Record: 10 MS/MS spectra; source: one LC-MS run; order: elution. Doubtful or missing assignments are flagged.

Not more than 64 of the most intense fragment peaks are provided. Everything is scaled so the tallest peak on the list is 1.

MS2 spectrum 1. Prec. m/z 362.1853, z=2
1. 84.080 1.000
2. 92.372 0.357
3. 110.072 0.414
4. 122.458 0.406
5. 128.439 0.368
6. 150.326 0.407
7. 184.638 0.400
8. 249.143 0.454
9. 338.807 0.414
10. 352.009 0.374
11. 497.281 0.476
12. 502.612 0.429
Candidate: EPGPVQP
Certainty: toss-up, 45%
Neutral mass: 722.356 Da
Assignments: 497.281 y(5)

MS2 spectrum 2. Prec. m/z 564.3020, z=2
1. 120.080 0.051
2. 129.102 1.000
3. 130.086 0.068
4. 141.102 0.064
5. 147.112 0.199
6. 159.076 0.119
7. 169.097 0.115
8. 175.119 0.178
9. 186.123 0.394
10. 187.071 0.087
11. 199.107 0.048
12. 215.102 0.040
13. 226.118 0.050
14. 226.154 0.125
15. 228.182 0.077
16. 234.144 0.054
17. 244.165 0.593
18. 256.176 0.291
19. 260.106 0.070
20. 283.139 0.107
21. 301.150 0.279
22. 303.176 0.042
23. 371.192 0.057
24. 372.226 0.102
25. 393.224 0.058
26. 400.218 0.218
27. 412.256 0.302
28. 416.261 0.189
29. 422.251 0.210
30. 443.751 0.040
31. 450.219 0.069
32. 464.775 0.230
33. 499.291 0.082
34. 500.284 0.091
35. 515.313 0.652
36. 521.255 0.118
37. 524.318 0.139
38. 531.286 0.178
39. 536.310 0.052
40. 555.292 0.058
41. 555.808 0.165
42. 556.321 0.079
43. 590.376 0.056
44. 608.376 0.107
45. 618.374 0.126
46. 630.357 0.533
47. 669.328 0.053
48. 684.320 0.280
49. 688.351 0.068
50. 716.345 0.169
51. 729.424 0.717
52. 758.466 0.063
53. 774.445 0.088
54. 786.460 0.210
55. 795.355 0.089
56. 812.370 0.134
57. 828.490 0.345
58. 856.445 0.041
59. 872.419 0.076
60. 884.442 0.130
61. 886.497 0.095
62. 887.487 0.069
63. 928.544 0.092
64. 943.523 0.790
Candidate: RVPS[+79.9663]PVPAPK
Certainty: near certain, 98%
Neutral mass: 1126.589 Da
Assignments: 129.102 y(1)-H2O | 130.086 y(1)-NH3 | 147.112 y(1) | 226.154 y(2)-H2O | 228.182 a(2) | 244.165 y(2) | 256.176 b(2) | 412.256 y(4) | 422.251 b(4)-H3PO4 | 515.313 p-H3PO4++ | 555.292 p-H2O++ | 608.376 y(6) | 618.374 b(6)-H3PO4 | 688.351 a(6) | 716.345 b(6) | 774.445 y(8)-H3PO4 | 786.460 b(8)-H3PO4 | 856.445 a(8) | 872.419 y(8) | 884.442 b(8)

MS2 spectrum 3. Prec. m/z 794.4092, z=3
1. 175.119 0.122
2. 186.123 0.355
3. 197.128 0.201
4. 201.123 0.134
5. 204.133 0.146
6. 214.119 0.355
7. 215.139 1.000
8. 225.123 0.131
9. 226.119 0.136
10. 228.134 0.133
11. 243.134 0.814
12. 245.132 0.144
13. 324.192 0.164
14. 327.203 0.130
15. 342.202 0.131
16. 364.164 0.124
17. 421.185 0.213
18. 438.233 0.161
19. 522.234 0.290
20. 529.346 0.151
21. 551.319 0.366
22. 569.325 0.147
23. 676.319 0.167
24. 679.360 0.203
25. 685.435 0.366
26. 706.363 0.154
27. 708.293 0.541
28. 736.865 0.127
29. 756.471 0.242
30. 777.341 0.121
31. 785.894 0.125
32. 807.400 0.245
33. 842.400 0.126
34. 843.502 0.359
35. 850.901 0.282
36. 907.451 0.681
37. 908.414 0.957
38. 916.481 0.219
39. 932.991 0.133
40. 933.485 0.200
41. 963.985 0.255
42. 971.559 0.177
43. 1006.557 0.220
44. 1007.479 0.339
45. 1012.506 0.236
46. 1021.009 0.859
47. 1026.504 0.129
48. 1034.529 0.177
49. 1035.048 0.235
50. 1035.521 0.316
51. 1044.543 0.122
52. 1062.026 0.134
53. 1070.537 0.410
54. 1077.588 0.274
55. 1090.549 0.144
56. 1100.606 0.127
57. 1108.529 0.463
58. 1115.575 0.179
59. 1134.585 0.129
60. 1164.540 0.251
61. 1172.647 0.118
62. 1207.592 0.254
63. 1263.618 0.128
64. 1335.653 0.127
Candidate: LAQ[+0.9840]GFGVDHGQVAEQSAGVLQLR
Certainty: long shot, 35%
Next best: LAQGFGVDHGQ[+0.9840]VAEQSAGVLQLR, long shot, 35%; LAQGFGVDHGQVAEQSAGVLQLR via the M+1 peak, long shot, 15%
Organism: Cricetulus griseus | Neutral mass: 2380.206 Da
Assignments (first sequence): 175.119 y(1) | 529.346 y(4) | 685.435 y(6) | 756.471 y(7) | 843.502 y(8) | 971.559 y(9) | 1034.529 y(20)++ | 1090.549 y(21)-NH3++ | 1100.606 y(10) | 1263.618 b(13)-H2O

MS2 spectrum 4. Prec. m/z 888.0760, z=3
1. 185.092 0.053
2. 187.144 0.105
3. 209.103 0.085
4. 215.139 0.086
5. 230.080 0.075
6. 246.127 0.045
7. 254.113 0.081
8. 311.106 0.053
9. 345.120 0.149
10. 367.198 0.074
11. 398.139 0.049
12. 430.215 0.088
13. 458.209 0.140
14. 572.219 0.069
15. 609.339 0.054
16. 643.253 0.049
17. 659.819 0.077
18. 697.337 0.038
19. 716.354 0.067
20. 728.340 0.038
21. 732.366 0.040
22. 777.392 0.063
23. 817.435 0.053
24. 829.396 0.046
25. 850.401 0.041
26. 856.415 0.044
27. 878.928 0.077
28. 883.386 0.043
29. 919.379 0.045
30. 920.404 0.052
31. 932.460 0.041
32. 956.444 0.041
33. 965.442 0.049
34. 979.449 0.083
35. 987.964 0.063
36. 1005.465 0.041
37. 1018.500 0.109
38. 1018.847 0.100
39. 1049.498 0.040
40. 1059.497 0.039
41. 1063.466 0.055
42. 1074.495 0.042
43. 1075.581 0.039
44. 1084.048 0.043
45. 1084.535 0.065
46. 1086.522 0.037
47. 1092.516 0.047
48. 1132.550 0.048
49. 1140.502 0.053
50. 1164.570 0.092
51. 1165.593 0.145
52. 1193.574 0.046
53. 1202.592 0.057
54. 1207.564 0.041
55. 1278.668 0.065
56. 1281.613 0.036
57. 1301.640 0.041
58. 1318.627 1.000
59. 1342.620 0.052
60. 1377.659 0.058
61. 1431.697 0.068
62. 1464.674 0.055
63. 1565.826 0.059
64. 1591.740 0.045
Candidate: not identified
Neutral mass: 2661.206 Da

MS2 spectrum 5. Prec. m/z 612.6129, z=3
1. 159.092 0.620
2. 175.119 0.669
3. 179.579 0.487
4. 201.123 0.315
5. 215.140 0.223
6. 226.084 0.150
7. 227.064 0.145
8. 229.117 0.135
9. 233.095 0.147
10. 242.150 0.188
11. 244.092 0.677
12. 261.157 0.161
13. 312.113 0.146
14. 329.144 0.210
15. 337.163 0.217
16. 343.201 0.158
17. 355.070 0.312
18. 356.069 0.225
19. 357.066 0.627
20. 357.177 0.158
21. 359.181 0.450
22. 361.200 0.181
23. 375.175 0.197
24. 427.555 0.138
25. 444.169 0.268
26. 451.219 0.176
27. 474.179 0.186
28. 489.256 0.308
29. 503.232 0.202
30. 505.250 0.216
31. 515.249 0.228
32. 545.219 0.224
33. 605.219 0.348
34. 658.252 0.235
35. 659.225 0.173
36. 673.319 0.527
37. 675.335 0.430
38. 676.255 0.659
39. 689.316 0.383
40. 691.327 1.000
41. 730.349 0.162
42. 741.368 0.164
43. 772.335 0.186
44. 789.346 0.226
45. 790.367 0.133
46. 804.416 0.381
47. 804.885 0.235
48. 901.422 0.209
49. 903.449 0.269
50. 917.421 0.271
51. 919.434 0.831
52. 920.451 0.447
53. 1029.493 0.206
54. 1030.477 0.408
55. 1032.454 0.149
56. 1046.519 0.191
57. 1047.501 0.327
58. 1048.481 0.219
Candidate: MTDQEAIQDLW[+15.9949]QWR
Certainty: likely, 65%
Neutral mass: 1834.817 Da
Assignments: 159.092 immonium W | 175.119 y(1) | 201.123 int DL-CO | 229.117 int DL | 233.095 b(2) | 242.150 int IQ | 244.092 int DQ | 329.144 int QEA | 357.177 int IQD | 361.200 y(2) | 444.169 int DQEA | 451.219 y(6)-H2O++ | 474.179 int TDQE | 489.256 y(3) | 515.249 y(7)-H2O++ | 605.219 b(5) | 658.252 b(6)-H2O | 659.225 b(6)-NH3 | 673.319 y(4)-H2O | 676.255 b(6) | 691.327 y(4) | 789.346 b(7) | 804.416 y(5) | 901.422 y(6)-H2O | 917.421 b(8) | 919.434 y(6) | 1029.493 y(7)-H2O | 1030.477 y(7)-NH3 | 1047.501 y(7)

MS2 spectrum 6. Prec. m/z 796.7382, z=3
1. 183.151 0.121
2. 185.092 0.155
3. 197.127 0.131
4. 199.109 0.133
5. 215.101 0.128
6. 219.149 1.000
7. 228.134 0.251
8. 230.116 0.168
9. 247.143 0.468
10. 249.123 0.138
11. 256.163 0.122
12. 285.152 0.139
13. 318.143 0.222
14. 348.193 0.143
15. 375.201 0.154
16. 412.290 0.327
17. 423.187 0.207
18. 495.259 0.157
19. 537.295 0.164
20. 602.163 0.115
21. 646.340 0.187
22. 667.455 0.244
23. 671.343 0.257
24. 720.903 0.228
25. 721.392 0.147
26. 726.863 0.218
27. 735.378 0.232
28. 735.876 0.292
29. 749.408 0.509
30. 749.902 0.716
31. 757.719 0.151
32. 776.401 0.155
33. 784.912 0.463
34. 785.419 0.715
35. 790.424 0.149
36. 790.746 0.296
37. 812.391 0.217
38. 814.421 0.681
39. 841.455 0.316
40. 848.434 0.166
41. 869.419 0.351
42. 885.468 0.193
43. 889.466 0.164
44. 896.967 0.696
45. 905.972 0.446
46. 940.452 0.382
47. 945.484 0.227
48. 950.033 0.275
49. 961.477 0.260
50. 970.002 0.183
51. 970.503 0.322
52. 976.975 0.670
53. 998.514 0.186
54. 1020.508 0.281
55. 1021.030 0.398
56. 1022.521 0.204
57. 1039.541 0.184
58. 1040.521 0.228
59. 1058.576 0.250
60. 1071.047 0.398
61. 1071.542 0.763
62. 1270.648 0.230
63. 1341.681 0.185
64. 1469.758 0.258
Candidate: VFTTQ[+0.9840]ELVQAFTHAPAALEADK
Certainty: likely, 70%
Next best: VFTTQELVQAFTHAPAALEADK via the M+1 peak, long shot, 25%
Organism: Cricetulus griseus | Neutral mass: 2387.193 Da
Assignments (first sequence): 219.149 a(2) | 228.134 int VQ | 247.143 b(2) | 249.123 int FT | 348.193 b(3) | 646.340 y(6) | 671.343 y(13)++ | 726.863 y(14)-NH3++ | 735.378 y(14)++ | 735.876 y(14)++ iso1 | 776.401 y(15)-NH3++ | 784.912 y(15)++ | 785.419 y(15)++ iso1 | 790.746 p-H2O+++ | 814.421 y(8) | 841.455 y(16)++ | 885.468 y(9) | 896.967 y(17)-H2O++ | 905.972 y(17)++ | 961.477 y(18)-H2O++ | 970.503 y(18)++ | 1021.030 y(19)++ | 1022.521 y(10) | 1071.542 y(20)++ | 1270.648 y(12) | 1341.681 y(13) | 1469.758 y(14)

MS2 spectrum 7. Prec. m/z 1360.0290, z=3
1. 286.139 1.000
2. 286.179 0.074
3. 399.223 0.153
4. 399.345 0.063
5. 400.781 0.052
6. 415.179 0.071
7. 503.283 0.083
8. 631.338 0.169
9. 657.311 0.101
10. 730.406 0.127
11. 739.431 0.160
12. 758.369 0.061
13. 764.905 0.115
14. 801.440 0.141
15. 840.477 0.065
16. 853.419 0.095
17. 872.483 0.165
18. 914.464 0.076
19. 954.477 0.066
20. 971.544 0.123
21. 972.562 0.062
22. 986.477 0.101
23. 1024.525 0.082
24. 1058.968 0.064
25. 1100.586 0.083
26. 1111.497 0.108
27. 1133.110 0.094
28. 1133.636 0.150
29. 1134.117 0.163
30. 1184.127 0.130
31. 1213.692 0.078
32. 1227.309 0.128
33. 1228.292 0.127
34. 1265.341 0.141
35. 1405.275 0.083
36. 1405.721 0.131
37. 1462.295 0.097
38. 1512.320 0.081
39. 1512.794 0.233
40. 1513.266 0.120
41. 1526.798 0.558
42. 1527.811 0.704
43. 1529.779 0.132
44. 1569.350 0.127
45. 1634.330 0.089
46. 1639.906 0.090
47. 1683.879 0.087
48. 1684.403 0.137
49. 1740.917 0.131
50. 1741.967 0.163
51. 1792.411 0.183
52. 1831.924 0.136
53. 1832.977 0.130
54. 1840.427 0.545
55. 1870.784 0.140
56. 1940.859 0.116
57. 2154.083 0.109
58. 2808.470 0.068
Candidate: DAVLPSETELTLDNN[+0.9840]VTPAKDITLPSELEVAAVQIENK
Certainty: long shot, 35%
Next best: DAVLPSETELTLDN[+0.9840]NVTPAKDITLPSELEVAAVQIENK, long shot, 35%
Neutral mass: 4077.065 Da
Assignments (first sequence): 286.139 b(3) | 399.223 b(4) | 415.179 int PSET | 503.283 y(4) | 631.338 y(5) | 657.311 int PSETEL | 730.406 y(6) | 801.440 y(7) | 872.483 y(8) | 971.544 y(9) | 1100.586 y(10) | 1133.110 y(21)++ | 1213.692 y(11) | 1512.320 y(28)++ | 1526.798 y(14) | 1527.811 y(14) iso1 | 1639.906 y(15) | 1683.879 y(31)++ | 1740.917 y(16) | 1831.924 y(34)-NH3++ | 1840.427 y(34)++

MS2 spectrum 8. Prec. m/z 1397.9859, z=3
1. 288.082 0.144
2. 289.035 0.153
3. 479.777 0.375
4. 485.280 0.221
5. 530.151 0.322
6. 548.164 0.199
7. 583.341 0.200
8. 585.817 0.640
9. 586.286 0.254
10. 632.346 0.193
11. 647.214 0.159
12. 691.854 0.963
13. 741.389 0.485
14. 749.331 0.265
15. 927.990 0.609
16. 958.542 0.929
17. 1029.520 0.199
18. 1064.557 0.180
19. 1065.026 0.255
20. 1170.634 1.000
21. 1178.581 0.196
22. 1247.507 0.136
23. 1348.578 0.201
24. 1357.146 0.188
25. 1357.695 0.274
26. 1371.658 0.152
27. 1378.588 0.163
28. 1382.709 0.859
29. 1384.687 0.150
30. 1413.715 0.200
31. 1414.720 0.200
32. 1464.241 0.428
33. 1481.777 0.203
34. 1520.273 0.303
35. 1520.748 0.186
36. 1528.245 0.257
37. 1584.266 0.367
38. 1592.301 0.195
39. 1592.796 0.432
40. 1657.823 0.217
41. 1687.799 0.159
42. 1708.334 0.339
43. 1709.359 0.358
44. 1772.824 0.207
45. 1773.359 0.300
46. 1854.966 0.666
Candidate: EMDGDVETMQQTIEDLEVASDPLYVPDPDPTKFPVNR via the M+1 peak
Certainty: very likely, 90%
Neutral mass: 4190.936 Da (M+1 peak)
Assignments: 288.082 int DGD | 479.777 y(8)++ | 485.280 y(4) | 530.151 b(5)-H2O | 548.164 b(5) | 585.817 y(10)++ | 632.346 y(5) | 691.854 y(12)++ | 741.389 y(13)++ | 927.990 y(16)++ | 958.542 y(8) | 1064.557 y(19)++ | 1170.634 y(10) | 1178.581 y(21)++ | 1357.146 y(24)++ | 1382.709 y(12) | 1413.715 y(25)++ | 1464.241 y(26)++ | 1481.777 y(13) | 1528.245 y(27)++ | 1592.301 y(28)++ | 1592.796 y(28)++ iso1 | 1657.823 y(29)++ | 1708.334 y(30)++ | 1854.966 y(16)

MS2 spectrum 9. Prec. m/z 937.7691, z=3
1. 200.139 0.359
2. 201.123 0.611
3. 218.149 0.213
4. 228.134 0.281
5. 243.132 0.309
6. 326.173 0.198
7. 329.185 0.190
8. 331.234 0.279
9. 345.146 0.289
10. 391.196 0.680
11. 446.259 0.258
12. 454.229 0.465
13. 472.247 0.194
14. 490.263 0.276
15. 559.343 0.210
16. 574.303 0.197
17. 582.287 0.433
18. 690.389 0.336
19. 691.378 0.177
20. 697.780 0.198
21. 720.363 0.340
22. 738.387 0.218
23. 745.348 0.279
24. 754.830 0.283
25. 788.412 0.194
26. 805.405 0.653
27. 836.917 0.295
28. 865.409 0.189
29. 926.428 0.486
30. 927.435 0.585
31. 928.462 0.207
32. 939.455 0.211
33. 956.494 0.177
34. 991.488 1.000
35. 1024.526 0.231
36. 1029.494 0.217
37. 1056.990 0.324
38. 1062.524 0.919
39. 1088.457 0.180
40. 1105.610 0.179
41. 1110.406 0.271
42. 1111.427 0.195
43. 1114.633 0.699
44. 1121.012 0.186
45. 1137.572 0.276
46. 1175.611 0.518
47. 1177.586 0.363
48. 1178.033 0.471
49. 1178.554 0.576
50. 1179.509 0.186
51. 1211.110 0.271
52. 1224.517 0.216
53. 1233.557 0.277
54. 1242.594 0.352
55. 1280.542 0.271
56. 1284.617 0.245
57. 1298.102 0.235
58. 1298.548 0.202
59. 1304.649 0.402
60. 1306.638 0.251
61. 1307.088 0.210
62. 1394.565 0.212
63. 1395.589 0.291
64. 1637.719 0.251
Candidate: SLQENEEEEIGNLELAWDMLDLAK + a sodium ion in place of a proton (+21.982 Da) (site open)
Certainty: very likely, 90%
Organism: Cricetulus griseus | Neutral mass: 2810.285 Da
Assignments: 200.139 y(2)-H2O | 201.123 b(2) | 218.149 y(2) | 331.234 y(3) | 446.259 y(4) | 559.343 y(5) | 690.389 y(6) | 805.405 y(7) | 991.488 y(8) | 1062.524 y(9) | 1110.406 b(9) | 1175.611 y(10) | 1233.557 y(21)-NH3++ | 1304.649 y(11) | 1394.565 b(12)

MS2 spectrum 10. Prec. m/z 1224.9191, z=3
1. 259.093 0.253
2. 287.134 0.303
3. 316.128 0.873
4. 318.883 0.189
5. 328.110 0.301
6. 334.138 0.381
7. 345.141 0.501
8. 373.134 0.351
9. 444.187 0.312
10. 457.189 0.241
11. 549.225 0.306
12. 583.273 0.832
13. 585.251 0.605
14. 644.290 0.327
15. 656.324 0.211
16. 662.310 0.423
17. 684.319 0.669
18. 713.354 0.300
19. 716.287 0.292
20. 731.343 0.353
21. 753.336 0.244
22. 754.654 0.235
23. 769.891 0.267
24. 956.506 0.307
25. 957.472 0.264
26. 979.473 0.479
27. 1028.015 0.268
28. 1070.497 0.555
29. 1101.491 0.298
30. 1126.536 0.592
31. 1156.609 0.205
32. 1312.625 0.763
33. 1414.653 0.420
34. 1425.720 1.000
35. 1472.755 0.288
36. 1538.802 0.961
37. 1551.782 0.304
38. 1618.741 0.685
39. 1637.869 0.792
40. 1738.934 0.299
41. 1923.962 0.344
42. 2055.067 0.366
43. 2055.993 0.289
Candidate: GGEEPLPEGLFWLLVTGQMPTEEQVSWLSQEW
Certainty: very likely, 90%
Organism: Cricetulus griseus | Neutral mass: 3671.735 Da | Specificity: one end was not made by the enzyme
Assignments: 259.093 int EE | 287.134 int TGQ | 316.128 y(2)-H2O | 334.138 y(2) | 345.141 a(4) | 373.134 b(4) | 444.187 y(3)-H2O | 549.225 y(4) | 583.273 b(6) | 585.251 int PTEEQ | 662.310 y(5) | 684.319 int PTEEQV | 979.473 b(10) | 1126.536 b(11) | 1312.625 b(12) | 1425.720 b(13) | 1538.802 b(14) | 1618.741 y(13) | 1637.869 b(15) | 1738.934 b(16) | 1923.962 b(18) | 2055.067 b(19)

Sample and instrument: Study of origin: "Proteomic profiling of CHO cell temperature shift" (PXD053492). Material from Cricetulus griseus was analysed. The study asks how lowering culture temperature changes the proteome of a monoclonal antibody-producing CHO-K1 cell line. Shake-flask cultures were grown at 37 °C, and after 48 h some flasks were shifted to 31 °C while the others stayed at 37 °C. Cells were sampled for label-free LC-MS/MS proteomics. The peptides result from digestion with trypsin. Spectra were acquired by HCD fragmentation; the instrument was Orbitrap Eclipse.